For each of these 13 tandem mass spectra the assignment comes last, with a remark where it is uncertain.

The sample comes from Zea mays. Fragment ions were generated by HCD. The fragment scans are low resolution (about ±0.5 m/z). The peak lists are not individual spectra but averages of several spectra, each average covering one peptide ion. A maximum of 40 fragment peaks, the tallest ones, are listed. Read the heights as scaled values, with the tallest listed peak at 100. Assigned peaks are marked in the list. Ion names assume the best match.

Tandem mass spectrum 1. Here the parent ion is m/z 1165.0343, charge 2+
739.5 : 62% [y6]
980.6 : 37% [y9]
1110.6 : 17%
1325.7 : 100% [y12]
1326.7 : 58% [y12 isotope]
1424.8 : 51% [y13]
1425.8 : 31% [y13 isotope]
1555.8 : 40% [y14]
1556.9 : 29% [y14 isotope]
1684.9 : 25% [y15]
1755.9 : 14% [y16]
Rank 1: ATGEQSAEMVTDEGAIYVTSNR
Match probability: 0.90
Lower-ranked matches: none
Bonds covered: 7 of 21

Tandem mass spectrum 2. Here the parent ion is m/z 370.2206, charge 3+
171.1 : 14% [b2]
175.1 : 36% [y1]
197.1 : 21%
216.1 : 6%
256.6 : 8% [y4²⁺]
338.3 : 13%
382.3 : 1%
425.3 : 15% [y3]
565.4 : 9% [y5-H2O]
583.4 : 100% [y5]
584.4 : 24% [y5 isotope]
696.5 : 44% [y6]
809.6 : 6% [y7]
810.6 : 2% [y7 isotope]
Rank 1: AVELIASHLR
Match probability: 0.99
Lower-ranked matches: none
Bonds covered: 7 of 9

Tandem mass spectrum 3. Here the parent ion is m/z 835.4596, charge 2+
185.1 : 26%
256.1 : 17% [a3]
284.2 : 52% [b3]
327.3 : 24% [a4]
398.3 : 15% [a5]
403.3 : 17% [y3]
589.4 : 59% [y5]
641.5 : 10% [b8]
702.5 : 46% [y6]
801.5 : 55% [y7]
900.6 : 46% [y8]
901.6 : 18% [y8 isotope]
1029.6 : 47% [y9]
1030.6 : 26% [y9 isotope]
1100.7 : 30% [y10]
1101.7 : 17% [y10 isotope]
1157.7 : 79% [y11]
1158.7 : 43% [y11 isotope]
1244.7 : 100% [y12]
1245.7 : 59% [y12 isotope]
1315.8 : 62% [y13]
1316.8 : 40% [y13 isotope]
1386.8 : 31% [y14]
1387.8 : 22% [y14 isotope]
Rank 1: AVLAASGAEVVIGEVER
Match probability: 0.99
Lower-ranked matches: none
Bonds covered: 11 of 16

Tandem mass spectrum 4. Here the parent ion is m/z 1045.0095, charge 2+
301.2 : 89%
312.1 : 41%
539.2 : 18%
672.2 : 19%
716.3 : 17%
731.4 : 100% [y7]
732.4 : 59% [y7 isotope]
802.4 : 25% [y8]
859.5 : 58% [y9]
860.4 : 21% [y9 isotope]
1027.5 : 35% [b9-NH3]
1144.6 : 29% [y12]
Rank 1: C[Carbamidomethyl]SVLDLEQVVSGAPDDGTVK
Match probability: 0.60
Lower-ranked matches: none

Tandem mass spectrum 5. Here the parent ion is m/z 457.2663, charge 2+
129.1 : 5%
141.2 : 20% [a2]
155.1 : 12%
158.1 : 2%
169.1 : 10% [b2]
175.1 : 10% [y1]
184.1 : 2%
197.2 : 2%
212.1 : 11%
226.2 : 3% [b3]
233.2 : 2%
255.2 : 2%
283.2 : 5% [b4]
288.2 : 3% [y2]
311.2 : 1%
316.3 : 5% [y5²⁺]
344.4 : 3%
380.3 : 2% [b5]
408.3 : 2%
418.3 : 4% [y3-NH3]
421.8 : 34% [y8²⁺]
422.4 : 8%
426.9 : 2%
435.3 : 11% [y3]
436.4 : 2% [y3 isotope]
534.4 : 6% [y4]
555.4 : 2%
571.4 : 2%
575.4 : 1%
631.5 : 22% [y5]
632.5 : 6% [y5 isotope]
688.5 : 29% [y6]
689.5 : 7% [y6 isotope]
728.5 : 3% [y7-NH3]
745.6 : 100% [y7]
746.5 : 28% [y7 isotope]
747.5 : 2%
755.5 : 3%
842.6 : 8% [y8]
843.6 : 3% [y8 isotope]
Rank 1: APGGPVFLR
Match probability: 0.99
Lower-ranked matches: none
Bonds covered: 8 of 8

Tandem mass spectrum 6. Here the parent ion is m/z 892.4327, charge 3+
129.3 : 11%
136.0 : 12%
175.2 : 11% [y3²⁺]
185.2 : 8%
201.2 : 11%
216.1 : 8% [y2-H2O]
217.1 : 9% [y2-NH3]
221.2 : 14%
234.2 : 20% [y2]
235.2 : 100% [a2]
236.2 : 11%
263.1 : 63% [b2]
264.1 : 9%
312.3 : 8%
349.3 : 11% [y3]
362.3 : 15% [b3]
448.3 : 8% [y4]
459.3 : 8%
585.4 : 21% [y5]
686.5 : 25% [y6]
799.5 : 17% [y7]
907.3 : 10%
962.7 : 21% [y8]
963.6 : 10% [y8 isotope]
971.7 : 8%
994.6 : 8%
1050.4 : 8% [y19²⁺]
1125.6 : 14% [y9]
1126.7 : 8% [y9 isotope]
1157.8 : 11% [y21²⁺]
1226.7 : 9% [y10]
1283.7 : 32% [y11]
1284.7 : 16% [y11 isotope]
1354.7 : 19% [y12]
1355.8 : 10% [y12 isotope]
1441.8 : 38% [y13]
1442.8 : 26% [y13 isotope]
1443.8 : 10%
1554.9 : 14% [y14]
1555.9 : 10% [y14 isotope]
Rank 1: DFVTNQDTSLLSAGTYYLTHVDSK
Match probability: 0.99
Lower-ranked matches: none
Bonds covered: 16 of 23

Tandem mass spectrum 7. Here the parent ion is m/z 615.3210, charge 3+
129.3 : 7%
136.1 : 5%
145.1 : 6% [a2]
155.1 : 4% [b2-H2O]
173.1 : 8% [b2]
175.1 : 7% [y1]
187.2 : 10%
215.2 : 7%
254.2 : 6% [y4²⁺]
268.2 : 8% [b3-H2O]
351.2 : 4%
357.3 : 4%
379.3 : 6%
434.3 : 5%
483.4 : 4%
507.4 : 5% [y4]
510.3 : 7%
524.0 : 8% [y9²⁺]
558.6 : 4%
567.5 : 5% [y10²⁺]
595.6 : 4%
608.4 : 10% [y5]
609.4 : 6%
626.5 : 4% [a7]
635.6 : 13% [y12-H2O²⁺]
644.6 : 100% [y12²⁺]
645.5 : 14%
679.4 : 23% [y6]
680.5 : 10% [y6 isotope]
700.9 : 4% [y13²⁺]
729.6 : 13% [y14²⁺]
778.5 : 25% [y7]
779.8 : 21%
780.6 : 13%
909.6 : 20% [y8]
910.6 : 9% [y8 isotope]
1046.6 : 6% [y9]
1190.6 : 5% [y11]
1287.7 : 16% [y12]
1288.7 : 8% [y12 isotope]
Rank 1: ATITGLPGSHMVATGQFR
Match probability: 0.99
Lower-ranked matches: none
Bonds covered: 13 of 17

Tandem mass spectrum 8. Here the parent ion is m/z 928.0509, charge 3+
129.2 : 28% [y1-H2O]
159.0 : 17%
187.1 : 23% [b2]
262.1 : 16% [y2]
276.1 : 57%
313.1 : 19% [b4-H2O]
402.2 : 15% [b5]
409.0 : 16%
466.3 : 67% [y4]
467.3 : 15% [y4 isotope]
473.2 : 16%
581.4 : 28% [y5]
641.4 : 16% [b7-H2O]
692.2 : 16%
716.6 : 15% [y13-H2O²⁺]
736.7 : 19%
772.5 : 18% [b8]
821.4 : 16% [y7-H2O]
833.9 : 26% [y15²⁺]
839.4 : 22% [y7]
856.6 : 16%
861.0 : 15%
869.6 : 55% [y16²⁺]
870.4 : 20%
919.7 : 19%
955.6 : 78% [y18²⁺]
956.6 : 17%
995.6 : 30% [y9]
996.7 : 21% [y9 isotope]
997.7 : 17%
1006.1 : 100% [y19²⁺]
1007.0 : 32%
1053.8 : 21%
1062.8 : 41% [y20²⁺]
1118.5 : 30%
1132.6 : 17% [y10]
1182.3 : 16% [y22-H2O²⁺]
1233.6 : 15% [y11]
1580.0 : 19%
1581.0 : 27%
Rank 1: DASGAEQLTGDAGC[Carbamidomethyl]SETHGVEEN[Deamidated]GFDK
Match probability: 0.99
Lower-ranked matches: none
Bonds covered: 14 of 26

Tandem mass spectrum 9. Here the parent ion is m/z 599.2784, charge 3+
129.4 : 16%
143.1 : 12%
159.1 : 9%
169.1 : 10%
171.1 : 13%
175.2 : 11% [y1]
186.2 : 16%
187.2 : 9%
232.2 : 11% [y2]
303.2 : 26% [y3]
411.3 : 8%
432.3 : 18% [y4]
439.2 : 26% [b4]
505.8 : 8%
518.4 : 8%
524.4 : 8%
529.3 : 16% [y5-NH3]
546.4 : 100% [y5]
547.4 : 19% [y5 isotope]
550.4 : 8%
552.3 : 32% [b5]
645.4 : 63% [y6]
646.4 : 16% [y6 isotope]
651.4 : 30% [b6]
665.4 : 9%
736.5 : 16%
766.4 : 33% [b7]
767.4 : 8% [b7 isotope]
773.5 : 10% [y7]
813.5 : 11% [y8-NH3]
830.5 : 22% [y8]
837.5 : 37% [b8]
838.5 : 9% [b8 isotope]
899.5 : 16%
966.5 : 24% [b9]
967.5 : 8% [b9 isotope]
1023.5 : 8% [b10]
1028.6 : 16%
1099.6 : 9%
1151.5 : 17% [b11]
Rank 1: DDAHLVDAEGQVNEAGR
Match probability: 0.99
Lower-ranked matches: none
Bonds covered: 13 of 16

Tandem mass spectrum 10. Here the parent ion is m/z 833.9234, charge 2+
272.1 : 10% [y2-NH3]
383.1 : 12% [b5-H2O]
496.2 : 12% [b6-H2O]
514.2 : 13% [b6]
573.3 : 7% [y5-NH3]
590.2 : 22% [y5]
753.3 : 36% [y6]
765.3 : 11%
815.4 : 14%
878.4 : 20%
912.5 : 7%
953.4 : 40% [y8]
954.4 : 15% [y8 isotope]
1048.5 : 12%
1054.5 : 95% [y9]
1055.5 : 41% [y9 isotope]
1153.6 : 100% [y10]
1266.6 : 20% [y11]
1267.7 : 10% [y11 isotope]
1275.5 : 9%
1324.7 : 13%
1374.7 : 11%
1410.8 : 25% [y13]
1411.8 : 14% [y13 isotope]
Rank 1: AGQSGIVTSLYTEANR
Match probability: 0.90
Lower-ranked matches: none
Bonds covered: 7 of 15

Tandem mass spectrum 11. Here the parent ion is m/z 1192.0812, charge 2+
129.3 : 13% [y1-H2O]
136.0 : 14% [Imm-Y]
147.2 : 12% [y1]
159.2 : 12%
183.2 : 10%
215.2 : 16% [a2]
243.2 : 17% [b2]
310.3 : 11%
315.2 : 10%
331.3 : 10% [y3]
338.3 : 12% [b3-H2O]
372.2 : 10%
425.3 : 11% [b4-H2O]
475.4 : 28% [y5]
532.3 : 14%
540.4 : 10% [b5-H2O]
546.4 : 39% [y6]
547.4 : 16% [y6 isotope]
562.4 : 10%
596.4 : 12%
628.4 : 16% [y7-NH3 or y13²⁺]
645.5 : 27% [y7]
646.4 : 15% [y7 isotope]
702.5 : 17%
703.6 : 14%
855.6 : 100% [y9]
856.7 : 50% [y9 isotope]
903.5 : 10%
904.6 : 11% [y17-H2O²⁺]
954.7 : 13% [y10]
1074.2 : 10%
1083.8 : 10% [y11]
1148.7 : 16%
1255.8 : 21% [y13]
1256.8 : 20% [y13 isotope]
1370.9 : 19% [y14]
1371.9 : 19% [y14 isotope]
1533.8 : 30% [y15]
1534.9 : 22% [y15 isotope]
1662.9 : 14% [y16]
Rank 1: ELLSN[Deamidated]YEYDGDEVPIVAGSALK
Match probability: 0.99
Lower-ranked matches: none
Bonds covered: 13 of 21

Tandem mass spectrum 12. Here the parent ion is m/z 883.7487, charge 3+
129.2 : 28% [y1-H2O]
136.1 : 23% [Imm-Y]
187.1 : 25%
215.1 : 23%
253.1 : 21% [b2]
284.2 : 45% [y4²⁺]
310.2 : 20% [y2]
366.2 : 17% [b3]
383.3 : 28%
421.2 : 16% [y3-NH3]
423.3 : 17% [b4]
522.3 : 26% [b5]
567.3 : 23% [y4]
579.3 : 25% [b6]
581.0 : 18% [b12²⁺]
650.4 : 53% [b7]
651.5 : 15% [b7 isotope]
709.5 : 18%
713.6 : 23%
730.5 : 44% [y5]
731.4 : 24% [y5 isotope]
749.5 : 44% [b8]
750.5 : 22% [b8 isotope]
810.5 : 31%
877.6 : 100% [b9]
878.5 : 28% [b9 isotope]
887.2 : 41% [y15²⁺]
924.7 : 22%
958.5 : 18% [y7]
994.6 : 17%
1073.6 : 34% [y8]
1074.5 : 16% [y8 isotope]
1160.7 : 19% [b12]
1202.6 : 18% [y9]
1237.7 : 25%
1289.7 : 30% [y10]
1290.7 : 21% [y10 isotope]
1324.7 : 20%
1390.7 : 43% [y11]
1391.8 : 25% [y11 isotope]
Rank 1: DHLGVGAVQPGEVTSEDDIYEQYK
Match probability: 0.99
Lower-ranked matches: none
Bonds covered: 17 of 23

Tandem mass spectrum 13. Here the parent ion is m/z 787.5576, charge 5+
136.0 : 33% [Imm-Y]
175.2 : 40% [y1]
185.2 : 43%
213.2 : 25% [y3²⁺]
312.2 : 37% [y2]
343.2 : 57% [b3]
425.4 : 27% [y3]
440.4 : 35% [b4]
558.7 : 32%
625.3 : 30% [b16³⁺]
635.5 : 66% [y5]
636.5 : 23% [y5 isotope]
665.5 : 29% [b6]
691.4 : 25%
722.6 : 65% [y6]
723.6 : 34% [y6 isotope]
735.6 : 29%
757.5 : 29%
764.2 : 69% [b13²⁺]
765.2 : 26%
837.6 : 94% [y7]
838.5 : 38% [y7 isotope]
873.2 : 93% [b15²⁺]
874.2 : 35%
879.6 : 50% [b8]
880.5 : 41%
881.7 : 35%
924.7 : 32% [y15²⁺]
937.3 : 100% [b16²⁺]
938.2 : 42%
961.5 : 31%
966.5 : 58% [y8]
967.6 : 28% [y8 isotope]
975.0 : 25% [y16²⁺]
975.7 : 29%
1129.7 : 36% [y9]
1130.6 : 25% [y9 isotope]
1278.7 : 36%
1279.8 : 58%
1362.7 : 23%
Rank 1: ARDPPQVDFPHHEFAQITDDDEDEYEDSPLLHR
Match probability: 0.99
Lower-ranked matches: none
Bonds covered: 17 of 32